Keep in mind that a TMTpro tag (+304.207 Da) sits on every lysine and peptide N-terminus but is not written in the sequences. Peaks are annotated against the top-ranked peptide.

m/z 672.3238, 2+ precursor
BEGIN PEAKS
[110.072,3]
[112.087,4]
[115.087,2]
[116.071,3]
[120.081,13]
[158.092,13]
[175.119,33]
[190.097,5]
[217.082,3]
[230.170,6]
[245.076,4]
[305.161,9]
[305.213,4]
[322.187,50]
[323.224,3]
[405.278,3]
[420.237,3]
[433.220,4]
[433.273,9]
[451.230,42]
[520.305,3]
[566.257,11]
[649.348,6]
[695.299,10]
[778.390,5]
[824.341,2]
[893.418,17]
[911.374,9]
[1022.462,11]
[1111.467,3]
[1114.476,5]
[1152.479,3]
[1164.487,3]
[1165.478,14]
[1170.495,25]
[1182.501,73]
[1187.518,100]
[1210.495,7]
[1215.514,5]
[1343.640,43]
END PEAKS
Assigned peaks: 175.119 y1+ +R, 322.187 y2+ +F, 451.230 y3+ +E, 566.257 y4+ +D, 695.299 y5+ +E, 824.341 y6+ +E, 911.374 y7+ +S, 433.273 b1+ +Q, 520.305 b2+ +S, 649.348 b3+ +E, 778.390 b4+ +E, 893.418 b5+ +D, 1022.462 b6+ +E, 158.092 y1-NH3+, 305.161 y2-NH3+, 433.220 y3-H2O+, 405.278 a1+, 1343.640 prec+, 217.082 SE internal, 245.076 ED internal, 112.087 immonium R-NH3, 120.081 immonium F, 305.213 intact tag
Peptide call: QSEEDEFR
Probability correct: 99%
Formula: C50[13C]7H87N13[15N]2O22
Monoisotopic mass: 1342.6326 Da
Precursor mass error: +0.4 ppm
Backbone bonds with an ion: 7 of 7
Taxon: Homo sapiens

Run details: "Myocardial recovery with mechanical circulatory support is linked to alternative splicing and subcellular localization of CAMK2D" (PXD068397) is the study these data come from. The sample was prepared from Homo sapiens. The proteins had been digested by trypsin. Instrument used: Q Exactive HF-X. Peaks come from MaxQuant's processed lists, in which most multiply charged fragments are given as 1+.